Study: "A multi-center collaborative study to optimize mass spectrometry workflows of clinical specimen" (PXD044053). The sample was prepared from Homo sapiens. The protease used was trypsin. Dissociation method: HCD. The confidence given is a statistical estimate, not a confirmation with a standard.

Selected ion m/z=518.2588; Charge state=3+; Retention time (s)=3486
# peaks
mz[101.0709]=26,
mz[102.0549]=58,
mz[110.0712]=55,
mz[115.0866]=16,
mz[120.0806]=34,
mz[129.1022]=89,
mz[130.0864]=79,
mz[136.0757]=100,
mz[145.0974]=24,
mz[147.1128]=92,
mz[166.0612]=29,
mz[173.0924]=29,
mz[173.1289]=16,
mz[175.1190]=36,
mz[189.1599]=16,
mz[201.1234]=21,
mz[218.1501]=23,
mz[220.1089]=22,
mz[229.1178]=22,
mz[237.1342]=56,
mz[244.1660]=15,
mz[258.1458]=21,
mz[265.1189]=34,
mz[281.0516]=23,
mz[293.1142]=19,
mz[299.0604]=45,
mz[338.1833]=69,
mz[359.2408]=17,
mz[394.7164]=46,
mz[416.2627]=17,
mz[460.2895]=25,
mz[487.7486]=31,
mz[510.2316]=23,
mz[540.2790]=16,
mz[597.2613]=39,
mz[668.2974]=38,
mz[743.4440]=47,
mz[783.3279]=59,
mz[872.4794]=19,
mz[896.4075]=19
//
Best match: TALASGGVLDASGDYR (99%)
Modified residues: none
Elemental formula: C65H105N19O25
Intensity explained: 31%
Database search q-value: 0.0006
Source protein: Beta-1,4-glucuronyltransferase 1 (B4GAT1, O43505)
Organism: Homo sapiens
Precursor neutral mass: 1551.755 Da
Order taken from the database: T1-A2, L3-V8, G13-D14
Interpreted peaks: 136.08 is immonium Y, 145.10 is a2, 173.09 is b2, 175.12 is y1, 338.18 is y2, 510.23 is y4, 540.28 is b7-H2O, 597.26 is y5, 668.30 is y6, 783.33 is y7, 896.41 is y8